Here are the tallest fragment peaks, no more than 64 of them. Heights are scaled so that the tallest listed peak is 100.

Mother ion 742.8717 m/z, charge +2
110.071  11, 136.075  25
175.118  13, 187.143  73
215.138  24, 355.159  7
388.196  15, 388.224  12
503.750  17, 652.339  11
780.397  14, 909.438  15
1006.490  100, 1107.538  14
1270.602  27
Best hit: TIYTPEQSVQYR [firm, 99%]
Precursor mass error: -1.3 ppm
Explained intensity: 90%
Bond coverage: 7 of 11
Source protein: Complement C3 (LOC528040, E1B805)
Location: 144-155
Organism: Bos taurus
Matched peaks:
1006.490 y8
187.143 a2
1270.602 y10
136.075 imm(Y)
215.138 b2
503.750 y8++
909.438 y7
1107.538 y9
780.397 y6
175.118 y1
652.339 y5
355.159 int. PEQ

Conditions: The sample material stems from Bos taurus. Protease: trypsin. Instrument used: Q Exactive.